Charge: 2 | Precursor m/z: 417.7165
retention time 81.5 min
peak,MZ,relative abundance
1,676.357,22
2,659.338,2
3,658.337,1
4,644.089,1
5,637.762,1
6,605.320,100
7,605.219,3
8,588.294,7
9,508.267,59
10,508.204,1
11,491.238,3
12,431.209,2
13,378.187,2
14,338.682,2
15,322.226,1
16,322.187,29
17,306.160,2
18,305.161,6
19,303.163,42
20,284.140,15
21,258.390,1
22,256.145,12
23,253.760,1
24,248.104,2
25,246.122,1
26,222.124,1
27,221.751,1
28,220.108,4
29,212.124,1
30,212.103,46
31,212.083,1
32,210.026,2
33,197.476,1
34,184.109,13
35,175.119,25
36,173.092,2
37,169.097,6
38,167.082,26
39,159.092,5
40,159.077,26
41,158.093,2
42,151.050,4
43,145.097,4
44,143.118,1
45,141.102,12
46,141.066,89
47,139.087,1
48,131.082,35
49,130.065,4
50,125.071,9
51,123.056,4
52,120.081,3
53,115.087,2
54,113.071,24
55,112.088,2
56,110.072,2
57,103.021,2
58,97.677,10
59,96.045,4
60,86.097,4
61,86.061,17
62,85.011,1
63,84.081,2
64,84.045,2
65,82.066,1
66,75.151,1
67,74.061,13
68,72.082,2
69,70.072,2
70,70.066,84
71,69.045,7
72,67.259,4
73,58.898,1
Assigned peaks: 70.066 imm. P | 74.061 imm. T | 112.088 imm. R-NH3 | 120.081 imm. F | 131.082 a2 | 141.066 b2-H2O | 141.102 AP-CO internal | 145.097 TA-CO internal | 158.093 y1-NH3 | 159.077 b2 | 159.092 imm. W | 169.097 AP internal | 173.092 TA internal | 175.119 y1 | 212.103 b3-H2O | 256.145 PW-CO internal | 284.140 PW internal | 303.163 y4++ | 305.161 y2-NH3 | 322.187 y2 | 338.682 y5++ | 431.209 PWF internal | 491.238 y3-NH3 | 508.267 y3 | 588.294 y4-NH3 | 605.320 y4 | 676.357 y5
Peptide: GTAPWFR
Match confidence: 0.99
Not ruled out: none close
Mods: none; Formula: C40H55N11O9; Calculated monoisotopic mass: 833.4184 Da; Precursor mass error: +0.0 ppm; Explained intensity: 78%; Backbone bonds with an ion: 5 of 6; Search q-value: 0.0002

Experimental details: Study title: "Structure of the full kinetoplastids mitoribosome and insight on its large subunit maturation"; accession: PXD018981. Organisms in this study: Leishmania tarentolae and Trypanosoma cruzi cruzi. The digestion used trypsin. Instrument: Q Exactive, HCD.